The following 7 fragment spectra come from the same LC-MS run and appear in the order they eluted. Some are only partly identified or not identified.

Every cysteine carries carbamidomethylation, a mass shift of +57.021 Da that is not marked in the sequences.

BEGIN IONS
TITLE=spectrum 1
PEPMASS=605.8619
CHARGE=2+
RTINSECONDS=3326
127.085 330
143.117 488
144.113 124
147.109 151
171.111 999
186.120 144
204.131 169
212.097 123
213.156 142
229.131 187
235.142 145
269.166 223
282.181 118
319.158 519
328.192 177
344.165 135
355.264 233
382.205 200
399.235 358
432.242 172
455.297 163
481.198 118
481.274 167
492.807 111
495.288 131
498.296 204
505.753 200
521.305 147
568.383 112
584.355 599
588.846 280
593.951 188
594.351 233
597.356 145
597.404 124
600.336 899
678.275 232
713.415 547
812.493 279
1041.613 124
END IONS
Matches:
#1 AVGKVLPSLNGK(fo), probability 20%
#2 AVGKVLPS(fo)LNGK, probability 10%
Labelled peaks for the first candidate:
* 143.117 = a2
* 171.111 = b2
* 455.297 = b5
* 568.383 = b6
* 597.356 = precursor-17^2

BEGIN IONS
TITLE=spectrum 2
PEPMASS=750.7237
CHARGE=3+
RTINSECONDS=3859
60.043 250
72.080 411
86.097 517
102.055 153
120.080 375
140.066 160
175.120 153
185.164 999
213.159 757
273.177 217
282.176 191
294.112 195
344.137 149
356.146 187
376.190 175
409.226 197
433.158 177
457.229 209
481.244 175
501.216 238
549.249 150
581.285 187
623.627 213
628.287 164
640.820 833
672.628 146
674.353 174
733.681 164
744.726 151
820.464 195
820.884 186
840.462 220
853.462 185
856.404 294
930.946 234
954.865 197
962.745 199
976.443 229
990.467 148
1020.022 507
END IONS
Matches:
#1 LVSTS(fo)EVILPNSENTVGGHLR, probability 20%
#2 LVS(fo)TSEVILPNSENTVGGHLR, probability 10%
#3 LVST(fo)SEVILPNSENTVGGHLR, probability 10%
Labelled peaks for the first candidate:
* 72.080 = immonium V
* 86.097 = immonium L/I
* 102.055 = immonium E
* 175.120 = y1
* 185.164 = a2
* 213.159 = b2
* 282.176 = b3-18
* 433.158 = STS(fo)E internal
* 457.229 = S(fo)EVI internal
* 640.820 = y12^2
* 744.726 = precursor-18^3
* 853.462 = y8

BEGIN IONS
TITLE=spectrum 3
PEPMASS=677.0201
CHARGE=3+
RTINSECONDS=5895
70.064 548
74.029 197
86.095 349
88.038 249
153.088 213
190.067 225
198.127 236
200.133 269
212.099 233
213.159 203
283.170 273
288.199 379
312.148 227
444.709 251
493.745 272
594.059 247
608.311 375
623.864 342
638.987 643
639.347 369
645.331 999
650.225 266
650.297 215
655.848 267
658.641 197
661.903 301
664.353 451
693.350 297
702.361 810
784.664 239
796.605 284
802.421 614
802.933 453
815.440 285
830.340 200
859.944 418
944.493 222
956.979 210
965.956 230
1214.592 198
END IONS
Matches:
#1 GGPVDPQTLVVELGPMEIR + a sodium ion in place of a proton (+21.982 Da) (site open), probability 40%
Labelled peaks:
* 70.064 = immonium P
* 86.095 = immonium L/I
* 88.038 = immonium D
* 212.099 = b3
* 288.199 = y2
* 639.347 = y11^2
* 645.331 = y5
* 702.361 = y6
* 802.421 = y14^2
* 815.440 = y7
* 859.944 = y15^2
* 1214.592 = b12

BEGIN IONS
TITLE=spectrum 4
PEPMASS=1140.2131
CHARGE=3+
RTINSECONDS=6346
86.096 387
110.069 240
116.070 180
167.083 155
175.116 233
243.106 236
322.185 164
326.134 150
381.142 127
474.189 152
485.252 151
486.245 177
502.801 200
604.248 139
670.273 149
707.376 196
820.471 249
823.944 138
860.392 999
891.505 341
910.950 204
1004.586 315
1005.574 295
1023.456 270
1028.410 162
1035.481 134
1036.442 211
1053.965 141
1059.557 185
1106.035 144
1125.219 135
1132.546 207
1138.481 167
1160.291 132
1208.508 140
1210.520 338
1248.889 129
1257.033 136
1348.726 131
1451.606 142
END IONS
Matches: no peptide assigned

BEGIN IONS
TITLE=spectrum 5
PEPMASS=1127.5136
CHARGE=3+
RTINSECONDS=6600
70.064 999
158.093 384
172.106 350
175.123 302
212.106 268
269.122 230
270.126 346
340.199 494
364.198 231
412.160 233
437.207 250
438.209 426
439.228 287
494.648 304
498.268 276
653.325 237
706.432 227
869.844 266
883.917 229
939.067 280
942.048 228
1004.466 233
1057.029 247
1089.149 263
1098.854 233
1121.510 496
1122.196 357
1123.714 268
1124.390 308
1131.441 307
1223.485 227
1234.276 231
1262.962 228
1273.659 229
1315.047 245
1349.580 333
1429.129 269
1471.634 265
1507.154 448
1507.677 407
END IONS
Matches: no reliable match

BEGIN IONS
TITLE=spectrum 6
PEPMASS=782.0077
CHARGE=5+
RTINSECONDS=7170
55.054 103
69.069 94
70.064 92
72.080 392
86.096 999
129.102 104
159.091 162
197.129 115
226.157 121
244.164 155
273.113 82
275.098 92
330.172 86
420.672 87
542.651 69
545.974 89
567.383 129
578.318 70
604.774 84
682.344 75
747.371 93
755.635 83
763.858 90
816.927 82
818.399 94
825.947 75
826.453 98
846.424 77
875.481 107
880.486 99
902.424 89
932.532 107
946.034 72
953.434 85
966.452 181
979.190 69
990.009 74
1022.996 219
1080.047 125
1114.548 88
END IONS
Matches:
#1 VPVLVHHNKPLAESQVILEYIDETWENYPILPK plus a sodium ion in place of a proton (+21.982 Da), site not determined, probability 40%
Labelled peaks:
* 70.064 = immonium P
* 72.080 = immonium V
* 86.096 = immonium L/I
* 129.102 = y1-18
* 159.091 = immonium W
* 197.129 = b2
* 244.164 = y2
* 567.383 = y5
* 763.858 = y12^2
* 966.452 = y15^2
* 1022.996 = y16^2

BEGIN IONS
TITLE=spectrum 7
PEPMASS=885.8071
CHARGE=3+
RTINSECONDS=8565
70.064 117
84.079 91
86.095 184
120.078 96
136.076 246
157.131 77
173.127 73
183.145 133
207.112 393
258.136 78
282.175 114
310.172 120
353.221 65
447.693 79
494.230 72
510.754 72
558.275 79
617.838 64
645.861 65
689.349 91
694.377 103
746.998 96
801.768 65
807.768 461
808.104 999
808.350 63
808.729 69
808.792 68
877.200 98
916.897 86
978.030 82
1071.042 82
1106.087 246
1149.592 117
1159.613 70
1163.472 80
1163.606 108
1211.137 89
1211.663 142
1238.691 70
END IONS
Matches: no peptide assigned

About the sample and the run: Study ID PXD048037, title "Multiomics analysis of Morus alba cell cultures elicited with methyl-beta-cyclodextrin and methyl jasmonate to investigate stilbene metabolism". The sample was sourced from Morus alba. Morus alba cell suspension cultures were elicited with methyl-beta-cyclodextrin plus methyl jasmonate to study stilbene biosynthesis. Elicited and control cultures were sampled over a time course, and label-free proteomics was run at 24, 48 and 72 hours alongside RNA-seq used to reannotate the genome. Sample details: material: suspension culture cells; extract: total protein, phenol extraction, tryptic digest. Enzyme used for proteolysis: trypsin. MS instrument: 6550 iFunnel Q-TOF LC/MS | fragmentation: CID.